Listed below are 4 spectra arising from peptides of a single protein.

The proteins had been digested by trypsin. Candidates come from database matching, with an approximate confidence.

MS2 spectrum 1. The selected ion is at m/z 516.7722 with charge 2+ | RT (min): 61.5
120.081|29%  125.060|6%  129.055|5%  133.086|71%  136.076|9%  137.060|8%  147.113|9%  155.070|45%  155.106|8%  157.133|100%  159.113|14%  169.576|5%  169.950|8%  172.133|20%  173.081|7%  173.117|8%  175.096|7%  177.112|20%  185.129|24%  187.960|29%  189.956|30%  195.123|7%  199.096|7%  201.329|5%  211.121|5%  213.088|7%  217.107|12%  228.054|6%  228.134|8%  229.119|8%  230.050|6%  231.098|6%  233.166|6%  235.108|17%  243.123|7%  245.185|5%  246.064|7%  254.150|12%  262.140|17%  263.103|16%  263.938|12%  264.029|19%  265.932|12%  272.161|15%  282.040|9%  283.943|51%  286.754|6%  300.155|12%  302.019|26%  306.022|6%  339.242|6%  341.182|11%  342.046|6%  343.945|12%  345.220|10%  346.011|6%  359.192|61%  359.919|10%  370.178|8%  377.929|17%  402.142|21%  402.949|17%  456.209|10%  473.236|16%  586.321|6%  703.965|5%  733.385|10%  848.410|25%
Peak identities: 147.11 [y1 +K], 262.14 [y2 +D], 359.19 [y3 +P], 473.24 [y4 +N], 586.32 [y5 +L], 733.39 [y6 +F], 848.41 [y7 +D], 185.13 [b2 +AL], 300.16 [b3 +D], 341.18 [y3-H2O], 456.21 [y4-NH3], 157.13 [a2], 272.16 [a3], 120.08 [immonium F]
First choice: ALDFLNPDK [0.99]

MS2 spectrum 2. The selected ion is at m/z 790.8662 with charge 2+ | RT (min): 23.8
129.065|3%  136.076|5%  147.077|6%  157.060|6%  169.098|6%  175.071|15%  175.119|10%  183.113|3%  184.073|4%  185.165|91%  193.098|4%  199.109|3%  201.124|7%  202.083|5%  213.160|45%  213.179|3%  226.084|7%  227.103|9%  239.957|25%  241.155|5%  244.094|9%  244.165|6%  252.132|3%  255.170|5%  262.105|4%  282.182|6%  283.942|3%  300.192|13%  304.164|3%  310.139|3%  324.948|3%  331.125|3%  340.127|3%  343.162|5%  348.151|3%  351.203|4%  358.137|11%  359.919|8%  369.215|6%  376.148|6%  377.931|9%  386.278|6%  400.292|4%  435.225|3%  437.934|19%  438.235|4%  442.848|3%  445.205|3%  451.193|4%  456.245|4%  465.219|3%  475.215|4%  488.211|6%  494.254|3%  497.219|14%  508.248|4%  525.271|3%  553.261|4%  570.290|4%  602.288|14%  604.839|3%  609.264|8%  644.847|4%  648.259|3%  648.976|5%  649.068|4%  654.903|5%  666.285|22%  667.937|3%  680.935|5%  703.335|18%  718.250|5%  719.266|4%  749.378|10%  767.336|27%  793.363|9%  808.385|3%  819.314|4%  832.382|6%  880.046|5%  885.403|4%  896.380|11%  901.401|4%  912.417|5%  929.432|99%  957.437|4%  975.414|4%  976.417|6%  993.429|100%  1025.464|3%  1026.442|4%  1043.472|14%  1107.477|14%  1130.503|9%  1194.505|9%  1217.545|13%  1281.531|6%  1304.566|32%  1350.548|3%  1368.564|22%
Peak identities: 175.12 [y1 +R], 304.16 [y2 +E], 451.19 [y3 +M[Oxidation]], 609.26 [y5 +GT], 666.29 [y6 +G], 767.34 [y7 +T], 896.38 [y8 +E], 993.43 [y9 +P], 497.22 [y9²⁺], 1107.48 [y10 +N], 1194.51 [y11 +S], 1281.53 [y12 +S], 1368.56 [y13 +S], 213.16 [b2 +VI], 300.19 [b3 +S], 602.29 [y6-CH4SO], 703.34 [y7-CH4SO], 832.38 [y8-CH4SO], 929.43 [y9-CH4SO], 975.41 [y9-H2O], 976.42 [y9-NH3], 465.22 [y9-CH4SO²⁺], 488.21 [y9-H2O²⁺], 1043.47 [y10-CH4SO], 1130.50 [y11-CH4SO], 1217.55 [y12-CH4SO], 1304.57 [y13-CH4SO], 1350.55 [y13-H2O], 282.18 [b3-H2O], 369.22 [b4-H2O], 456.25 [b5-H2O], 570.29 [b6-H2O], 185.17 [a2], 147.08 [int(SS-CO)], 157.06 [int(SS-H2O)], 175.07 [int(SS)], 183.11 [int(IS-H2O)], 184.07 [int(SN-H2O)], 199.11 [int(PE-CO)], 201.12 [int(IS)], 202.08 [int(SN)], 227.10 [int(PE)], 244.09 [int(SSS-H2O)], 262.11 [int(SSS)], 376.15 [int(SSSN)]
First choice: VISSSNPETGGTM[Oxidation]ER [0.99]

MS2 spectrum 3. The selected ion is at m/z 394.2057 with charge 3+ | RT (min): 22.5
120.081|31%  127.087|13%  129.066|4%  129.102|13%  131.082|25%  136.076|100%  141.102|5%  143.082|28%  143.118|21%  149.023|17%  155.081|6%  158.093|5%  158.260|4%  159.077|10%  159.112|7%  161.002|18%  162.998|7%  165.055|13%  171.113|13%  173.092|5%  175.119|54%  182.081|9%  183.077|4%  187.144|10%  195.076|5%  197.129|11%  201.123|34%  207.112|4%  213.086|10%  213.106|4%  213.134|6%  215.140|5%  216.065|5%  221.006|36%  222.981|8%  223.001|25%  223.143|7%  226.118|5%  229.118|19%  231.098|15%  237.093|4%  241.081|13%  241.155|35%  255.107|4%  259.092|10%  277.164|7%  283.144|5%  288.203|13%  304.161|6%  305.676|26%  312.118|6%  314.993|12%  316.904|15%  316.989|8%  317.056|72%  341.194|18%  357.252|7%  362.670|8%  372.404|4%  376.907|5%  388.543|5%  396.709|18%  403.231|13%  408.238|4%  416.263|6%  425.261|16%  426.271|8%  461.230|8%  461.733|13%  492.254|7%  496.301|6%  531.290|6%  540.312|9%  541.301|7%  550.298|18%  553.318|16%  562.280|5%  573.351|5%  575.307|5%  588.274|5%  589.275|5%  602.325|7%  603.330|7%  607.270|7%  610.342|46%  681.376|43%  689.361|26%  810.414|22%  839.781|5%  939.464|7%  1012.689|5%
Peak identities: 175.12 [y1 +R], 288.20 [y2 +L], 425.26 [y3 +H], 213.13 [y3²⁺], 496.30 [y4 +A], 553.32 [y5 +G], 277.16 [y5²⁺], 610.34 [y6 +G], 305.68 [y6²⁺], 681.38 [y7 +A], 341.19 [y7²⁺], 810.41 [y8 +E], 939.46 [y9 +E], 143.08 [b2 +AA], 158.09 [y1-NH3], 408.24 [y3-NH3], 396.71 [y8-H2O²⁺], 461.23 [y9-H2O²⁺]
First choice: AAVEEAGGAHLR [0.99]

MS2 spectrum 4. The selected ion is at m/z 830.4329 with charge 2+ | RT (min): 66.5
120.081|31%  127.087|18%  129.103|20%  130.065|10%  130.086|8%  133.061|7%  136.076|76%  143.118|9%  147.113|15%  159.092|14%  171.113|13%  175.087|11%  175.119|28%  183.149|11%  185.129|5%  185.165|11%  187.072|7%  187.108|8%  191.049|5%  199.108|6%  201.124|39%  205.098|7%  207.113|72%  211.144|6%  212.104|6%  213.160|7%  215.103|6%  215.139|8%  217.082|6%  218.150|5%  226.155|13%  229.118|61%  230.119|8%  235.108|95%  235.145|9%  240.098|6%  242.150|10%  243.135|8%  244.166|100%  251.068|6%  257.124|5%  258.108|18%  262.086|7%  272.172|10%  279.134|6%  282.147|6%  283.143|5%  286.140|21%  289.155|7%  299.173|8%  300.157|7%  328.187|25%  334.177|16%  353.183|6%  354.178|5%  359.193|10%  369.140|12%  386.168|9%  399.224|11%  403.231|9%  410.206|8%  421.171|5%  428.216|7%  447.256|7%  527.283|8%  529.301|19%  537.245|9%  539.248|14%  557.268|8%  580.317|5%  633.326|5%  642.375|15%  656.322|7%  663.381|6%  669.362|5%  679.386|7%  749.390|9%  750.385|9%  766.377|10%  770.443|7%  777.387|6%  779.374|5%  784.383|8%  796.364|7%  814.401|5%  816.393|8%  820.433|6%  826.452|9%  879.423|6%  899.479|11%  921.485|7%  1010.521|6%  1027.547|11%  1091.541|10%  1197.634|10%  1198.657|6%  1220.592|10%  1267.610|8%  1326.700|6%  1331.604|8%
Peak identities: 147.11 [y1 +K], 244.17 [y2 +P], 359.19 [y3 +D], 529.30 [y5 +GL], 642.38 [y6 +L], 770.44 [y7 +Q], 899.48 [y8 +E], 1027.55 [y9 +Q], 1197.63 [y11 +GI], 1326.70 [y12 +E], 235.11 [b2 +AY], 334.18 [b3 +V], 633.33 [b6 +EGI], 129.10 [y1-H2O], 130.09 [y1-NH3], 226.16 [y2-H2O], 1010.52 [y9-NH3], 207.11 [a2], 282.15 [int(EGI-H2O)], 286.14 [int(VEG)], 299.17 [int(GIQ)], 300.16 [int(EGI)], 386.17 [int(QEQ)], 399.22 [int(VEGI)], 428.22 [int(EGIQ)], 136.08 [immonium Y]
First choice: AYVEGIQEQLGLDPK [0.99]

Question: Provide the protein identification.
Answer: NAD+ dependent glutamate dehydrogenase (PTSG_03508, F2U5T7, Salpingoeca rosetta).

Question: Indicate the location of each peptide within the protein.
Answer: ALDFLNPDK (20-28), AAVEEAGGAHLR (185-196), VISSSNPETGGTMER (457-471), AYVEGIQEQLGLDPK (704-718).

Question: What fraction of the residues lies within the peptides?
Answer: They cover 5% of the protein, 51 of its 1052 residues.